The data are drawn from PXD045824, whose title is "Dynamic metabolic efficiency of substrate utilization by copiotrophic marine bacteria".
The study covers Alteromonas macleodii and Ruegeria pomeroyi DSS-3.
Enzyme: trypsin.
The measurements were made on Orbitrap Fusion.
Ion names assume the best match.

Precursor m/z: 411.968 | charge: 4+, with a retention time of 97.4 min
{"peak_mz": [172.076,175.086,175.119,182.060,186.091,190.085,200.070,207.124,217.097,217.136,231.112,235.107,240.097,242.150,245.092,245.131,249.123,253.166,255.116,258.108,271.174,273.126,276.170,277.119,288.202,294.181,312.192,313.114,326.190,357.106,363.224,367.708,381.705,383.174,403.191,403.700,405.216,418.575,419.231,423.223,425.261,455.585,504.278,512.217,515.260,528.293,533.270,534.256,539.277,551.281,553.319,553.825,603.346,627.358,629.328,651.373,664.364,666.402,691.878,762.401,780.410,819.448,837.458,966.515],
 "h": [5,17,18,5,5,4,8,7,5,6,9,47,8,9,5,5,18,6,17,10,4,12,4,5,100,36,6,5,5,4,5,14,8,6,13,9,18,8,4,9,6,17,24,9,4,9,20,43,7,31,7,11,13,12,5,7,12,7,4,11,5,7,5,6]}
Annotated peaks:
175.119  y1
235.107  a2
245.092  b2-H2O
271.174  y2-NH3
288.202  y2
418.575  y10^3
419.231  y7^2
504.278  y4
553.825  y9^2
603.346  y5
627.358  y10^2
691.878  y11^2
819.448  y7-H2O
837.458  y7
Ranking:
  DFEFLRPHVTDLR | 99%
Mods: none; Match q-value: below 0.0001; Source protein: Hydrolase, alpha/beta fold family (SPOA0436, Q5LKE5); Taxon: Ruegeria pomeroyi; Order not shown by the fragments: D1-F2, L5-R6, P7-H8, T10-D11